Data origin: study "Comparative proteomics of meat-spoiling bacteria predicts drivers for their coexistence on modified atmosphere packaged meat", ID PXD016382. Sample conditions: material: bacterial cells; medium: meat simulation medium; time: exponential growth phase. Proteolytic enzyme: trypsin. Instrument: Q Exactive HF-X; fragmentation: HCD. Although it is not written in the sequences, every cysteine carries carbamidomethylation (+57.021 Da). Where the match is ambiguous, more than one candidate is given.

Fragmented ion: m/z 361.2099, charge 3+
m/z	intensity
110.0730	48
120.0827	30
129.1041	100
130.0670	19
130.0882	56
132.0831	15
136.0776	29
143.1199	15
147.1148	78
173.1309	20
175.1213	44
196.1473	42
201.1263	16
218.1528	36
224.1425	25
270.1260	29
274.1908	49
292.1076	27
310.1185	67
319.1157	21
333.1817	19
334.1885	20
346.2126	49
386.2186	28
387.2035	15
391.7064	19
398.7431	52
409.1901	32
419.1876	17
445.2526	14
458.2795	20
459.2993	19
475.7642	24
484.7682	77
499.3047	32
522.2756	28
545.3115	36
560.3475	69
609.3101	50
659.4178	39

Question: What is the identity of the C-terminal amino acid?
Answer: Lysine, symbol K.

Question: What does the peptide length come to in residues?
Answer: Peptide length = 11 residues.

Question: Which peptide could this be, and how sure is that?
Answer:
1. IGDHVTIGAAK: firm, 99%

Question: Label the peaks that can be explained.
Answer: y1 = 147.1148, y2 = 218.1528, y4 = 346.2126, y5 = 459.2993, y6 = 560.3475, y7 = 659.4178, y8++ = 398.7431, y10++ = 484.7682, b5 = 522.2756, y1-H2O = 129.1041, y1-NH3 = 130.0882, y2-NH3 = 201.1263, y10-H2O++ = 475.7642, a2 = 143.1199, internal GDH = 310.1185, internal GDHV = 409.1901, imm(H) = 110.0730

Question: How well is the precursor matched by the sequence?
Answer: m/z (calc) = 361.2049; error = +13.9 ppm.

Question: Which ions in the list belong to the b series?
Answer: b5.

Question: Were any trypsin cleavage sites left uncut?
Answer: No missed cleavages.